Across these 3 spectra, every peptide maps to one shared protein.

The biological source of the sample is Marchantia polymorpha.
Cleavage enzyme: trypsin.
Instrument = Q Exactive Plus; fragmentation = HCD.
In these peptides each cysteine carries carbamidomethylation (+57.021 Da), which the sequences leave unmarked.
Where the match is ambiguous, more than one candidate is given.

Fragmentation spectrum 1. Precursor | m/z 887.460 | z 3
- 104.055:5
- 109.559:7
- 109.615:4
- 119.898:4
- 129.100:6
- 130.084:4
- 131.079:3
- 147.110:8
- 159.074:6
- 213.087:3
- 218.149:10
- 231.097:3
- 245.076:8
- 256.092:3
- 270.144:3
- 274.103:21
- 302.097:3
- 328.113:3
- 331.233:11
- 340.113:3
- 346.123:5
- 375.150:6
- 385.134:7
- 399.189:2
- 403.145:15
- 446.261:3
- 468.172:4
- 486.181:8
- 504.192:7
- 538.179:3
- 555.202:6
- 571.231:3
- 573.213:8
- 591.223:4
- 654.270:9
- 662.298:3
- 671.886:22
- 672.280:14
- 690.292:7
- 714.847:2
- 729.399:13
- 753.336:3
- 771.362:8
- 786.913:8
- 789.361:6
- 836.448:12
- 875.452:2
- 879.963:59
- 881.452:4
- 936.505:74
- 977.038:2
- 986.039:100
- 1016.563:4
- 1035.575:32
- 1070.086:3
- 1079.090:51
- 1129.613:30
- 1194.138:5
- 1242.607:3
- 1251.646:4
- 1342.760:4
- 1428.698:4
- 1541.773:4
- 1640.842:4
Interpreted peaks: 130.084 = y1-NH3; 131.079 = a2; 147.110 = y1; 159.074 = b2; 213.087 = internal ET-H2O; 218.149 = y2; 231.097 = internal ET; 245.076 = internal DE; 256.092 = b3-H2O; 274.103 = b3; 302.097 = internal GDE; 328.113 = internal DET-H2O; 331.233 = y3; 346.123 = internal DET; 375.150 = a4; 385.134 = b4-H2O; 403.145 = b4; 446.261 = y4; 486.181 = b5-H2O; 504.192 = b5; 573.213 = b6-H2O; 591.223 = b6; 662.298 = a7; 671.886 = y13++; 672.280 = b7-H2O; 690.292 = b7; 729.399 = y14++; 786.913 = y15++; 789.361 = b8; 836.448 = y16++; 879.963 = y17++; 881.452 = precursor-H2O+++; 936.505 = y18++; 977.038 = y19-H2O++; 986.039 = y19++; 1016.563 = y10; 1035.575 = y20++; 1070.086 = y21-H2O++; 1079.090 = y21++; 1129.613 = y22++; 1194.138 = y23++; 1251.646 = y24++; 1342.760 = y13
Interpretation: TGDETSVVISVDDGIRPTTSLADLAK
Posterior probability: 99%
Other candidates: nothing close

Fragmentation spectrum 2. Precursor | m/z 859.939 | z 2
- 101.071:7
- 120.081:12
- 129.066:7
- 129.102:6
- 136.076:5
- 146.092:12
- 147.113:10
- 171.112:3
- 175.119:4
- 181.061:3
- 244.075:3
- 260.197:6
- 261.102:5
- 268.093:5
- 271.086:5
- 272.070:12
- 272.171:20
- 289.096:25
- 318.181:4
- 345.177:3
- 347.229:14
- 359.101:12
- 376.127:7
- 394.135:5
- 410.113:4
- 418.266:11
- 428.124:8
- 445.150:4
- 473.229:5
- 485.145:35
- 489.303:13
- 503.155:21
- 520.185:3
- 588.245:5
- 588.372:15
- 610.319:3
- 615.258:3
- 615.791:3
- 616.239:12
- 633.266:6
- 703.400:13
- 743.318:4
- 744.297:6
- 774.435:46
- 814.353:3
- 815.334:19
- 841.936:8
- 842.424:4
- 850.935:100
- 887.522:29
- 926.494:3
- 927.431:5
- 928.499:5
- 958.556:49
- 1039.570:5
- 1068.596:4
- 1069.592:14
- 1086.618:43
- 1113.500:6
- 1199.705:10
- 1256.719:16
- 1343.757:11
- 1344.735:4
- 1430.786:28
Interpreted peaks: 101.071 = a1; 129.102 = y1-H2O; 147.113 = y1; 171.112 = internal GL; 260.197 = y2; 261.102 = a2; 271.086 = b2-H2O; 272.070 = b2-NH3; 289.096 = b2; 345.177 = internal SSGL; 347.229 = y3; 359.101 = b3-NH3; 376.127 = b3; 418.266 = y4; 445.150 = b4-H2O; 489.303 = y5; 503.155 = b5-NH3; 520.185 = b5; 588.372 = y6; 615.258 = b6-H2O; 616.239 = b6-NH3; 633.266 = b6; 703.400 = y7; 743.318 = b7-H2O; 744.297 = b7-NH3; 774.435 = y8; 814.353 = b8-H2O; 815.334 = b8-NH3; 850.935 = precursor-H2O++; 887.522 = y9; 927.431 = b9-H2O; 958.556 = y10; 1068.596 = y11-H2O; 1069.592 = y11-NH3; 1086.618 = y11; 1113.500 = b11-H2O; 1199.705 = y12; 1256.719 = y13; 1343.757 = y14; 1430.786 = y15
Interpretation: QCSSGLQAIADVAASIK
Posterior probability: 99%
Other candidates: nothing close

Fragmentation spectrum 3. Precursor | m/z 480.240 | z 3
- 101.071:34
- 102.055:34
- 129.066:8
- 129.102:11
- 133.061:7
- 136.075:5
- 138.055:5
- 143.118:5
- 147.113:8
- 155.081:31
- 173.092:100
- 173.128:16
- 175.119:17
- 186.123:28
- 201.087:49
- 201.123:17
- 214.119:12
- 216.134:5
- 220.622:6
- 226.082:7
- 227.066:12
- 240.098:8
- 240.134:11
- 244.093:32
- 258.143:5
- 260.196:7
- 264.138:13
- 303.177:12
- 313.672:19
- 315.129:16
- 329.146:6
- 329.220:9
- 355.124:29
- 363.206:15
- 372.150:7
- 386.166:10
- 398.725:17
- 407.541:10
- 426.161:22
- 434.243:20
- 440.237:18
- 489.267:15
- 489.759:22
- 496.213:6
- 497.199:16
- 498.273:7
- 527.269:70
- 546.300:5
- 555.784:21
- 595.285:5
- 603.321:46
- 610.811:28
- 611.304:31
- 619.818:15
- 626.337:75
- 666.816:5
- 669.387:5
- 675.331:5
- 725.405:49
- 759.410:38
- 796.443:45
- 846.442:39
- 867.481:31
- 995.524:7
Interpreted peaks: 101.071 = immonium Q; 102.055 = immonium E; 173.092 = a2; 175.119 = y1; 201.087 = b2; 220.622 = y3++; 244.093 = internal QD; 264.138 = y4++; 303.177 = y2; 313.672 = y5++; 315.129 = internal DQA; 329.146 = b3; 363.206 = y6++; 372.150 = internal QDQ; 386.166 = internal DQAA; 398.725 = y7++; 426.161 = b4-H2O; 434.243 = y8++; 440.237 = y3; 489.267 = y9-H2O++; 489.759 = y9-NH3++; 498.273 = y9++; 527.269 = y4; 555.784 = y10++; 610.811 = y11-H2O++; 611.304 = y11-NH3++; 619.818 = y11++; 626.337 = y5; 675.331 = y12-H2O++; 725.405 = y6; 796.443 = y7; 867.481 = y8
Interpretation: AEQDQAAVVSHQR
Posterior probability: 99%
Other candidates: nothing close
Likely also present: ISGVGQTAAR (2+, m/z 480.27): 201.123 = b2; 258.143 = b3; 546.300 = y5; 603.321 = y6; 759.410 = y8; 846.442 = y9

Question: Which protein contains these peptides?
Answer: acetyl-CoA C-acyltransferase (AXG93_4085s1170, A0A176WKD8).

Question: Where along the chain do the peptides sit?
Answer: QCSSGLQAIADVAASIK (201-217), AEQDQAAVVSHQR (276-288), TGDETSVVISVDDGIRPTTSLADLAK (314-339).

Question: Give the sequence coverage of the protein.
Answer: 11% coverage, from 56 of 526 residues.